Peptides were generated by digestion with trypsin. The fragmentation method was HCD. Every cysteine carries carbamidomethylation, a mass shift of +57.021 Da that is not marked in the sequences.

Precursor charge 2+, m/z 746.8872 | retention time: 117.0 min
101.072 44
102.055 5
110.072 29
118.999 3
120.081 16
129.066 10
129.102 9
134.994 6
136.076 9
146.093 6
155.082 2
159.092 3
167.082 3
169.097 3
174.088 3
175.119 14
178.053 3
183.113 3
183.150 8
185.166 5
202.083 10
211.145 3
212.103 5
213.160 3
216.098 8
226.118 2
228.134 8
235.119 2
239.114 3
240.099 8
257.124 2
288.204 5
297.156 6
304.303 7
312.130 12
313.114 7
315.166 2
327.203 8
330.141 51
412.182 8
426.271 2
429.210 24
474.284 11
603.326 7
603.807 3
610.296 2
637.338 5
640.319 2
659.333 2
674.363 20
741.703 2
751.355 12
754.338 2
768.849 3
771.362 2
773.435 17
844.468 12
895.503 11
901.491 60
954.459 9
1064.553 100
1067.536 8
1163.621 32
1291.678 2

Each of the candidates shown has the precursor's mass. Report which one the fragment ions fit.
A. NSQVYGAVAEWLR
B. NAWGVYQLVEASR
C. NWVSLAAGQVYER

It is A, NSQVYGAVAEWLR. Per candidate, the matched b and y ions number 14 for A, 2 for B and 1 for C.

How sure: almost certain, 99%
Marked peaks:
y(9): 1064.55
y(8): 901.49
b(3): 330.14
immonium Q: 101.07
y(10): 1163.62
b(4): 429.21
y(5): 674.36
y(6): 773.44
y(1): 175.12
b(3)-H2O: 312.13
y(7): 844.47
y(3): 474.28
b(2): 202.08
int(GA): 129.07
immonium Y: 136.08
int(QV): 228.13
b(4)-NH3: 412.18
int(SQ): 216.10
b(3)-NH3: 313.11
y(4): 603.33
int(SQV-H2O): 297.16
y(11)-H2O²⁺: 637.34
immonium E: 102.06
y(2): 288.20
immonium W: 159.09
a(2): 174.09
y(11): 1291.68
int(SQV): 315.17